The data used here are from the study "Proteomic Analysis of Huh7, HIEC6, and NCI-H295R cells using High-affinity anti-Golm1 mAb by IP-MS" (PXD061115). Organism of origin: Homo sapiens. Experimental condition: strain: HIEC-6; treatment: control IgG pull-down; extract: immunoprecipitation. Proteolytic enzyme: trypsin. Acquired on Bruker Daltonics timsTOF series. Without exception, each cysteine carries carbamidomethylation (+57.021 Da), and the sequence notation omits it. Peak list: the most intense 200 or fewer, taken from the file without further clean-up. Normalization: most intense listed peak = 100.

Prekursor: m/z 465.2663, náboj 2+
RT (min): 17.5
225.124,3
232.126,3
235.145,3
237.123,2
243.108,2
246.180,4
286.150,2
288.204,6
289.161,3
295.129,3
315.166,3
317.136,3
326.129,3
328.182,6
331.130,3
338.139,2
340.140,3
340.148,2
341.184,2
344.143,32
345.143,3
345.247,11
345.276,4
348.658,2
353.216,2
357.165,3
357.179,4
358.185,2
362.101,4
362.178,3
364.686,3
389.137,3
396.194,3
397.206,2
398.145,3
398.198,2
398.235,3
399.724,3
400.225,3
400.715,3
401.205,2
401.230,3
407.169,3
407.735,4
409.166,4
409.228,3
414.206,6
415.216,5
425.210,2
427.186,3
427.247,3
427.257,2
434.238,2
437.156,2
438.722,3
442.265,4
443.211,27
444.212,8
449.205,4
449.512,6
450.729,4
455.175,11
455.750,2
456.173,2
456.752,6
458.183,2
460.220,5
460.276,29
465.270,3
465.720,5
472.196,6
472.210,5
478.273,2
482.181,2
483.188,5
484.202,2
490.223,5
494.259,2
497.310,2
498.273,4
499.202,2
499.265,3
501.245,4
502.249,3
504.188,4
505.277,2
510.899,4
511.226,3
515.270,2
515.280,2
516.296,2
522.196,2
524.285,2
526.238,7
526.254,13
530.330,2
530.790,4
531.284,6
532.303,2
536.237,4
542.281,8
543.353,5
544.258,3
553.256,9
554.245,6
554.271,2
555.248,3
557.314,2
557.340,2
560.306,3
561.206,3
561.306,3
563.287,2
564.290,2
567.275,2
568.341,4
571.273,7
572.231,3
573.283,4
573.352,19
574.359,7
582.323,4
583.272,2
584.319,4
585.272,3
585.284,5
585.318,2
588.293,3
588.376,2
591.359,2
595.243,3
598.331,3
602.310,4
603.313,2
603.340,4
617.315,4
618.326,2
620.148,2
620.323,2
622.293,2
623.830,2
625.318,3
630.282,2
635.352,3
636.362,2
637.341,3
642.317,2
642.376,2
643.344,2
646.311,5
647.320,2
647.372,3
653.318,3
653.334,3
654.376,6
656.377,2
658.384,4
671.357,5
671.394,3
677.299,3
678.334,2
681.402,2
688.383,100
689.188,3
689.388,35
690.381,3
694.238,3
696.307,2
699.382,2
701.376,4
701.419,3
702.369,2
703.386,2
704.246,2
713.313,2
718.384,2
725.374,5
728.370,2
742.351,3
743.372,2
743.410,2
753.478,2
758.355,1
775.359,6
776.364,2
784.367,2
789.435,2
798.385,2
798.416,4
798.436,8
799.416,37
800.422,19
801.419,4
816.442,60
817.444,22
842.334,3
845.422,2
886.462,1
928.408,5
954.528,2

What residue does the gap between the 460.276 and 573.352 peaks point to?
Spacing 113.076 -> leucine or isoleucine (L/I), residue mass 113.084.

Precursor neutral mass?
928.518 Da, where the mass equals 2 times (m/z − 1.00728).

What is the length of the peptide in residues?
8 residues in total.

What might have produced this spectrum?
LQDLDVVK
Confidence: 99%
Other contenders: none in contention

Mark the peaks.
225.124,b2-NH3
246.180,y2
340.148,b3-NH3
344.143,DLD internal
345.143,DLD internal isotope
345.247,y3
357.179,b3
399.724,y7-H2O++
400.225,y7-H2O++ isotope
442.265,y4-H2O
443.211,DLDV internal
444.212,DLDV internal isotope
456.752,precursor-NH3++
460.276,y4
465.270,precursor++
567.275,b5-H2O
573.352,y5
574.359,y5 isotope
585.284,b5
671.357,y6-NH3
688.383,y6
689.388,y6 isotope
798.436,y7-H2O
799.416,y7-NH3
800.422,y7-NH3 isotope
801.419,y7-NH3 2nd isotope
816.442,y7
817.444,y7 isotope

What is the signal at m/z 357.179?
The identity of the m/z 357.179 peak is b3: the first 3 residues (LQD), charge 1+.

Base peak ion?
The ion y6 gives the peak at m/z 688.383; it corresponds to the last 6 residues (DLDVVK), charge 1+.